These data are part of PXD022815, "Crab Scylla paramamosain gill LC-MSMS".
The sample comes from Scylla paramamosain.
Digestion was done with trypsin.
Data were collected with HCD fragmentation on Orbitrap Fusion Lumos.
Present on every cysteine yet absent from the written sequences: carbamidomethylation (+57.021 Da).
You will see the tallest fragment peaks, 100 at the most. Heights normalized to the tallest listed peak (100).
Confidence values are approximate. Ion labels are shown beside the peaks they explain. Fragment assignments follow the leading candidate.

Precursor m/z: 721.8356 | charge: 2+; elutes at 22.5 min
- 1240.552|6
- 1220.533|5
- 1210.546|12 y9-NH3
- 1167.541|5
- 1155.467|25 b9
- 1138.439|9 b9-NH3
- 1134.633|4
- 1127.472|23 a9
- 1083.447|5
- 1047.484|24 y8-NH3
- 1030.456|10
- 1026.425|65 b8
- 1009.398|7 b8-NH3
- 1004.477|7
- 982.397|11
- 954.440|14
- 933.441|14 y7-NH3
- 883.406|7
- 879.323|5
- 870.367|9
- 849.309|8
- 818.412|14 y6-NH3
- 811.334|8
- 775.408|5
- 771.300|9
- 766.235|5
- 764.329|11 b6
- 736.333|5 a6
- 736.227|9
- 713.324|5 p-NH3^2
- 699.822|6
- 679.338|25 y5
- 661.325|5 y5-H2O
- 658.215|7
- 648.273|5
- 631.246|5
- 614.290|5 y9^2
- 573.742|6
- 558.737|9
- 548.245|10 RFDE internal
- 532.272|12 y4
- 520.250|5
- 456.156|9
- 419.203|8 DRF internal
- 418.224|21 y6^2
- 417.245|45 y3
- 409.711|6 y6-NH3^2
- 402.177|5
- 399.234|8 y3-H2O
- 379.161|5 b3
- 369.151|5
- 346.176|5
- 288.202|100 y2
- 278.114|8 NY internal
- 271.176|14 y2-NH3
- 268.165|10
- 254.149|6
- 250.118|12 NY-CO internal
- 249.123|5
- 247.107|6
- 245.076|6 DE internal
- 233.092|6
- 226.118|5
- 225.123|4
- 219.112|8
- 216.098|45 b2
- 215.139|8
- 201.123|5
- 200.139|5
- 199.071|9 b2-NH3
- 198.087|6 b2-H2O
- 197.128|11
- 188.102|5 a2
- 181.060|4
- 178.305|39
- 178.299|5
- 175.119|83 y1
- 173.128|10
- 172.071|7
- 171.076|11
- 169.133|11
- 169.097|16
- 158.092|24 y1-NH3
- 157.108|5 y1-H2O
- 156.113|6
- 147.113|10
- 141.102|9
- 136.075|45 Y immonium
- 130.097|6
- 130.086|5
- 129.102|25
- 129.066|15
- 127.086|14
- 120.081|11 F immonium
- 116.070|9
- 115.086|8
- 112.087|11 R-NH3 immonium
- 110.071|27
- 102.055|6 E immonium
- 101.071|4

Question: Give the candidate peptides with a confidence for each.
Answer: TNYNDRFDEIR (confidence 0.99)

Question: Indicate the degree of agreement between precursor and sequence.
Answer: The theoretical m/z is 721.8366, which gives an error of -1.4 ppm.